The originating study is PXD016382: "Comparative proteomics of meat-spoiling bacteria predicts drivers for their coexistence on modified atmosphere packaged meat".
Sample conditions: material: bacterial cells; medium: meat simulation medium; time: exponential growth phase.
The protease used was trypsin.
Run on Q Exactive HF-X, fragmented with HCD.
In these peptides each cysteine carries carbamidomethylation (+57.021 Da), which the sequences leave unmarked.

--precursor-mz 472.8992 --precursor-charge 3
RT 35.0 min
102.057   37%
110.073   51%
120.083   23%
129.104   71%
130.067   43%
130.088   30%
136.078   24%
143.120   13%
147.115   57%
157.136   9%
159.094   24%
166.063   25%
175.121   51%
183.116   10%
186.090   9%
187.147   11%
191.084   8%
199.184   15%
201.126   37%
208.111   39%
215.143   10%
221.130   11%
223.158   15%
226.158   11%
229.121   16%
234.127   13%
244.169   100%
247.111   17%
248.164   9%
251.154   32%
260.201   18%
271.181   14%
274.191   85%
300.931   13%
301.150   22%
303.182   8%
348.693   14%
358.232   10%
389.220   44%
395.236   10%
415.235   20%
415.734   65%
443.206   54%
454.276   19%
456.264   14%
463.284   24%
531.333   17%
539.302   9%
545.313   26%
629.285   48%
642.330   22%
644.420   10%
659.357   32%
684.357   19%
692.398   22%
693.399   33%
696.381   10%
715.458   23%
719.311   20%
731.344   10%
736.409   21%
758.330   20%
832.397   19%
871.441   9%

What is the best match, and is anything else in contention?
NRGDWENGVDVR, 99%

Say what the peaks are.
274.191 [y2], 443.206 [b4], 175.121 [y1], 629.285 [b5], 389.220 [y3], 102.057 [imm. E], 659.357 [y6], 545.313 [y5], 159.094 [imm. W], 642.330 [y6-NH3], 758.330 [b6]

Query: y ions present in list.
y1, y2, y3, y5 and y6.

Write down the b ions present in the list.
b4, b5 and b6.

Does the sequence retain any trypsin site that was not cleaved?
1, on the C-terminal side of R2.

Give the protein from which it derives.
Formate acetyltransferase (pflB, A0A2X0QM41, Brochothrix thermosphacta), residues 21 to 32; number of other genes with the same peptide: 1.